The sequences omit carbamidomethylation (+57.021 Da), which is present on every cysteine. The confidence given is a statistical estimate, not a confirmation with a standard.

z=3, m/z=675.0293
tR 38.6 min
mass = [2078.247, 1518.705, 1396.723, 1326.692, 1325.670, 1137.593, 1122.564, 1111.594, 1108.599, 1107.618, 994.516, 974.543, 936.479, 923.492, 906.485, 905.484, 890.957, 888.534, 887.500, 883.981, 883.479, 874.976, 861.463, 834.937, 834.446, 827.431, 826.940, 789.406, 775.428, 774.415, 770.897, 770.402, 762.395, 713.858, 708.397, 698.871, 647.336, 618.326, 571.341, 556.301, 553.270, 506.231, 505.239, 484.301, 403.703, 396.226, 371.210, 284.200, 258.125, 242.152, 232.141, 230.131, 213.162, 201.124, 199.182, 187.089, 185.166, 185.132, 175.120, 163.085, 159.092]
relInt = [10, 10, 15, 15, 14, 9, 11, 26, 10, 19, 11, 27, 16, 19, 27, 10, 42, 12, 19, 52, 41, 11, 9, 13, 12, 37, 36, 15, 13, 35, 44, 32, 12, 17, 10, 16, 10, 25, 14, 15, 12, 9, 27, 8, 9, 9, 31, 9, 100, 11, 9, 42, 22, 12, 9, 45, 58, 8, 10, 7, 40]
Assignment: AWLLIDEAHSIGVLGSEGR (high)
Formula: C90H143N25O28
Monoisotopic mass: 2022.0534 Da
Bond coverage: 12 of 18
Protein match: 8-amino-7-oxononanoate synthase (SAMN05444581_104161, A0A1I3XZJ1)
Species: Methylocapsa palsarum
Measured neutral mass: 2022.066 Da
Order not fixed by the main ion series: A1-W2, D6-A8, G12-V13, G15-E17
Ion assignments:
258.13 → b2
185.17 → internal VL-CO
883.98 → y17^2+ isotope
770.90 → y15^2+ isotope
230.13 → a2
883.48 → y17^2+
159.09 → Imm-W
826.94 → y16^2+
774.42 → y8
770.40 → y15^2+
371.21 → b3
505.24 → y5
974.54 → y10
1111.59 → y11
618.33 → y6
213.16 → internal VL
887.50 → y9
713.86 → y14^2+
556.30 → y11^2+
201.12 → internal SI
874.98 → y17-NH3^2+
647.34 → y13-H2O^2+
175.12 → y1
232.14 → y2
484.30 → b4

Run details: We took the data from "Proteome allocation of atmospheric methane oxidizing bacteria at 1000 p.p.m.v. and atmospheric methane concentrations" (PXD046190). The study covers Methylocystis rosea SV97 and Methylocapsa palsarum. The sample: strain: MG08; material: cells from filter culture. The digesting enzyme was trypsin. Mass spectrometer Orbitrap Exploris 480, fragmentation HCD.